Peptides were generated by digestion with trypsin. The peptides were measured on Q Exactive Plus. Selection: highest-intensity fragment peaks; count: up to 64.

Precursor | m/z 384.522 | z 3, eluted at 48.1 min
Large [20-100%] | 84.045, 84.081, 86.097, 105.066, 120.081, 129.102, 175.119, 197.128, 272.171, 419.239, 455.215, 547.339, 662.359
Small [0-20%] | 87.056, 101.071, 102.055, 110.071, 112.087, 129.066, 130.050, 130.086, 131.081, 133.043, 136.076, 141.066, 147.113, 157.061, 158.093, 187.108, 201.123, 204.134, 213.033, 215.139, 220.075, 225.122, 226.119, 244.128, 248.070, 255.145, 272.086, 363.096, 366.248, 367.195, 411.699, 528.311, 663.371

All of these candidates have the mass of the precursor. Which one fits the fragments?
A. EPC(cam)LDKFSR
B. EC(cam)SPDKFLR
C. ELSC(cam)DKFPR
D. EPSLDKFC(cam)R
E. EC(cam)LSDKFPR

Result: C, ELSC(cam)DKFPR. Matched b and y ions stand at 1 for A, 1 for B, 7 for C, 1 for D and 5 for E.

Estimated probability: 99%
Peak annotations: imm(E-H2O) at 84.045, imm(K-NH3) at 84.081, imm(L/I) at 86.097, a1 at 102.055, imm(R-NH3) at 112.087, imm(F) at 120.081, imm(C(cam)) at 133.043, y1-NH3 at 158.093, y1 at 175.119, internal LS at 201.123, a2 at 215.139, internal SC(cam)-CO at 220.075, b2-H2O at 225.122, internal DK at 244.128, internal SC(cam) at 248.070, y2-NH3 at 255.145, y2 at 272.171, internal SC(cam)D at 363.096, y6²⁺ at 411.699, y3 at 419.239, y7²⁺ at 455.215, y4 at 547.339, y5 at 662.359